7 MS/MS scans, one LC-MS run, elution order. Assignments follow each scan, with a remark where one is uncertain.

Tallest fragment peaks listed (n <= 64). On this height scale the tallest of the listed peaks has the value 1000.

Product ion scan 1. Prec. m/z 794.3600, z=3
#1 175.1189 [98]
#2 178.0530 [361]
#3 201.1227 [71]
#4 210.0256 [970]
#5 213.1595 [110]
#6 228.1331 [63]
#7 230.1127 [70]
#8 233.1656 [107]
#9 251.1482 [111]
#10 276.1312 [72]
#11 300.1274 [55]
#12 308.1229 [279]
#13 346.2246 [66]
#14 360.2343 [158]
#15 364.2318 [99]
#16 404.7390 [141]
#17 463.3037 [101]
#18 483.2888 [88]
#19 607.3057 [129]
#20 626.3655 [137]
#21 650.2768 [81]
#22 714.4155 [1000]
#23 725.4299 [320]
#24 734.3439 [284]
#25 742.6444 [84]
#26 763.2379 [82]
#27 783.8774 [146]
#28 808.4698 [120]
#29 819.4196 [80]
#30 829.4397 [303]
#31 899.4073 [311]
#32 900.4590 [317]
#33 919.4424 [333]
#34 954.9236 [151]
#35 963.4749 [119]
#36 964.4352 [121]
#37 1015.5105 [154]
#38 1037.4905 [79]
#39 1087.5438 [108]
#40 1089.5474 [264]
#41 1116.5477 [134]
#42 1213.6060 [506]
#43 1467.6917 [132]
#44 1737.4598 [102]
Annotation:
- y1 +R, 175.1189
- y3 +KG, 360.2343
- y8, 919.4424
- y10 +GI, 1089.5474
- y13 +C[+57.0215]AF, 1467.6917
- y13^2, 734.3439
- y14^2 +V, 783.8774
- y16^2 +C[+57.0215]A, 899.4073
- b3 +SGY, 308.1229
- y9-17, 1015.5105
- y17-17^2, 954.9236
- internal AFG, 276.1312
Proposed peptides:
1. SGYFQC[+57.0215]AVC[+57.0215]AFGIESEVDKGR as its M+1 isotope (85%)
2. SGYFQ[+0.9840]C[+57.0215]AVC[+57.0215]AFGIESEVDKGR (5%)
The extra dalton could be deamidation or an isotope peak.
Calculated monoisotopic mass: 2379.0624 Da | Cleavages seen: 8 of 20

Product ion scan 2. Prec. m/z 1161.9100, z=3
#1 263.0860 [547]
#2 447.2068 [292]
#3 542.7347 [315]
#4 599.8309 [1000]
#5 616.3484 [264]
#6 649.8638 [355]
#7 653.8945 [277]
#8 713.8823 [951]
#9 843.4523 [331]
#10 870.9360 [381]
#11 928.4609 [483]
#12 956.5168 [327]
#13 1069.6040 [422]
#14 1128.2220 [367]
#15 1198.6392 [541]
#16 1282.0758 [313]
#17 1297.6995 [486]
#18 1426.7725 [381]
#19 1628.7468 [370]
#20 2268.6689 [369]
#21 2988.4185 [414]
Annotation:
- y2 +DE, 263.0860
- y4 +IA, 447.2068
- y28^2, 1628.7468
- b7, 843.4523
- b8 +L, 956.5168
- b9 +L, 1069.6040
- b10 +E, 1198.6392
- b10^2, 599.8309
- b11 +V, 1297.6995
- b12 +E, 1426.7725
- b12^2, 713.8823
- b15^2 +QGE, 870.9360
- b16^2 +D, 928.4609
Proposed peptides:
1. LIHQDHVLLEVEQGEDPTLC[+57.0215]VHPNYVIADE as its M+1 isotope (60%)
2. LIHQDHVLLEVEQGEDPTLC[+57.0215]VHPN[+0.9840]YVIADE (30%)
The extra dalton could be deamidation or an isotope peak.

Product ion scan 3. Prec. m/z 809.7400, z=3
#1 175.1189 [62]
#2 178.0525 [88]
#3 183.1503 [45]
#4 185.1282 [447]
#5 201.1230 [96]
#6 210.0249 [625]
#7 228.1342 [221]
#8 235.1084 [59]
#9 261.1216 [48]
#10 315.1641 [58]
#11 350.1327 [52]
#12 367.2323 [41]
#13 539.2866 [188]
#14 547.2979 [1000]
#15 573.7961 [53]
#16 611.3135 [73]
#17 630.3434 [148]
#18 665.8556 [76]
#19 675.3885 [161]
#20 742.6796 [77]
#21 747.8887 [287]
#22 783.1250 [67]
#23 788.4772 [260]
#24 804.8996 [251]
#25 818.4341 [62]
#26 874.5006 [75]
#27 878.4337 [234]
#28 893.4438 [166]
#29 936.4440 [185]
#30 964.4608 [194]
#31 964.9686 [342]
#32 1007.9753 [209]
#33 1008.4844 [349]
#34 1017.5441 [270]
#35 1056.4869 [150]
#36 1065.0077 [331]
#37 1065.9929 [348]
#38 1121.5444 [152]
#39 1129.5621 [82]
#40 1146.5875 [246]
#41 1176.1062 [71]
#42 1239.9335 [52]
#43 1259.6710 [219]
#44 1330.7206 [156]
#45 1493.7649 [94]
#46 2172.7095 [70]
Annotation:
- y1 +R, 175.1189
- y5, 547.2979
- y6 +K, 675.3885
- y7 +I, 788.4772
- y9 +ND, 1017.5441
- y10 +E, 1146.5875
- y10^2, 573.7961
- y11 +L, 1259.6710
- y11^2, 630.3434
- y12 +A, 1330.7206
- y12^2, 665.8556
- y13 +Y, 1493.7649
- y14^2 +D, 804.8996
- y15^2 +F, 878.4337
- y17^2 +GD, 964.4608
- y18^2 +S, 1007.9753
- y19^2 +N, 1065.0077
- y20^2 +I, 1121.5444
- b2 +LA, 185.1282
- y10-17, 1129.5621
- y19-17^2, 1056.4869
- b6-17, 539.2866
- internal IN, 228.1342
- internal YA, 235.1084
- internal INS, 315.1641
- internal DYA, 350.1327
- y17^2 13C, 964.9686
- y18^2 13C, 1008.4844
Proposed peptides:
1. LAINSGDFDYALENDIKPAFGR as its M+1 isotope (99%)
Calculated monoisotopic mass: 2425.1914 Da | Cleavages seen: 15 of 21

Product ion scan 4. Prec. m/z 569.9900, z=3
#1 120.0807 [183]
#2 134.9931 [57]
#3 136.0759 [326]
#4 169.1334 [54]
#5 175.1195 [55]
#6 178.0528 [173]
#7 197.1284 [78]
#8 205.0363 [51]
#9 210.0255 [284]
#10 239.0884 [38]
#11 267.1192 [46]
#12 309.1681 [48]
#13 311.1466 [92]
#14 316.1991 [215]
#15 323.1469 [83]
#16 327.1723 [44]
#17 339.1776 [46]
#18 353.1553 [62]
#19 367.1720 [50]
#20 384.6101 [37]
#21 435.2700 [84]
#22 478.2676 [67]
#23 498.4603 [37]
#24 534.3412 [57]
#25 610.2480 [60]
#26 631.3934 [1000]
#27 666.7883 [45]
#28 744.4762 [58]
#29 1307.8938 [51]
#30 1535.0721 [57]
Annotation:
- y1 +R, 175.1195
- y3 +FI, 435.2700
- y4 +V, 534.3412
- y5 +P, 631.3934
- y5^2, 316.1991
- y6 +I, 744.4762
- b2-18, 197.1284
- imm F, 120.0807
- imm Y, 136.0759
Proposed peptides:
1. LTENLASYAIPVFIR as its M+1 isotope (85%)
Calculated monoisotopic mass: 1705.9403 Da | Cleavages seen: 5 of 14

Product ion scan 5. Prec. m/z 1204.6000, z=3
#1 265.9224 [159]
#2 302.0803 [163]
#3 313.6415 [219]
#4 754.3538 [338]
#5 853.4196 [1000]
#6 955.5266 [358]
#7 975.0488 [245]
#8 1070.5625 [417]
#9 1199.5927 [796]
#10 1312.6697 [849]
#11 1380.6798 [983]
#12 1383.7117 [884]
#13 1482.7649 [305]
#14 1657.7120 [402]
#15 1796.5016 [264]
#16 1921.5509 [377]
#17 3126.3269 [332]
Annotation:
- y9, 955.5266
- y10 +D, 1070.5625
- y11 +E, 1199.5927
- y12 +L, 1312.6697
- y13 +A, 1383.7117
- y14 +V, 1482.7649
- b7, 754.3538
- b8 +V, 853.4196
- b15, 1657.7120
Proposed peptides:
1. PAETAFHVPSDFTQEPVQFVALEDTGAILTHSR as its M+1 isotope (85%)
Calculated monoisotopic mass: 3609.7740 Da | Cleavages seen: 9 of 32

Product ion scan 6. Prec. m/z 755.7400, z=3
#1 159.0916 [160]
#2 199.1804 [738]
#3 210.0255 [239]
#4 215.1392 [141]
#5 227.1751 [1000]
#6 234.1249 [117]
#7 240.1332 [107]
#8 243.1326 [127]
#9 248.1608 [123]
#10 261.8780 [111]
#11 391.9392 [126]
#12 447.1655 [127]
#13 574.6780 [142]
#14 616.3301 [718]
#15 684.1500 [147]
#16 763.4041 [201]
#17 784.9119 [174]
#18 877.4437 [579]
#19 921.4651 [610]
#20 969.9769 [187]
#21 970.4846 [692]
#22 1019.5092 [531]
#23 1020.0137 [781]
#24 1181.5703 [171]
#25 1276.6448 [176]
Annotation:
- y5, 616.3301
- y6 +F, 763.4041
- y8 +SA, 921.4651
- y16^2, 969.9769
- y17^2 +V, 1019.5092
- b2 +IL, 227.1751
- a2, 199.1804
- internal EL-28, 215.1392
- internal EL, 243.1326
- imm W, 159.0916
- y16^2 13C, 970.4846
- y17^2 13C, 1020.0137
Proposed peptides:
1. ILVWNAYQELLSAFPDKEK as its M+1 isotope (50%)
2. ILVWN[+0.9840]AYQELLSAFPDKEK (30%)
3. ILVWNAYQ[+0.9840]ELLSAFPDKEK (5%)
The extra dalton could be deamidation or an isotope peak.

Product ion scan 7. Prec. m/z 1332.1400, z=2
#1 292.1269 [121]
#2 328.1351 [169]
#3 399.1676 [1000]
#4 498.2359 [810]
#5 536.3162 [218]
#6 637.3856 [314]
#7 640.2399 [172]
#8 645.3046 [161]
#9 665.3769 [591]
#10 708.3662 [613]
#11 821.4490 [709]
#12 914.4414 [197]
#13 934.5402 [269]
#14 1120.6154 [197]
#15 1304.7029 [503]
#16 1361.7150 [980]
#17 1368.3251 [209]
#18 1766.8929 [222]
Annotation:
- y4, 536.3162
- y6 +GD, 708.3662
- y7 +L, 821.4490
- y8 +I, 934.5402
- y9 +W, 1120.6154
- y11 +PS, 1304.7029
- y12 +G, 1361.7150
- y17, 1766.8929
Proposed peptides:
1. C[+57.0215]ALAVFSM[+15.9949]GSGGFGPSWILGDTFIR as its M+1 isotope (90%)
Calculated monoisotopic mass: 2661.2720 Da | Cleavages seen: 8 of 24

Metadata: In terms of species, the sample is from Caenorhabditis elegans. About 4000 worms per sample lysed with a TissueLyser II, in-solution tryptic digestion, micro-SPE clean-up, LC-MS/MS on a Q Exactive. Sample conditions: material: whole worms; extract: tryptic digest of worm lysate. Peptides were produced with trypsin as the protease. Acquired on Q Exactive.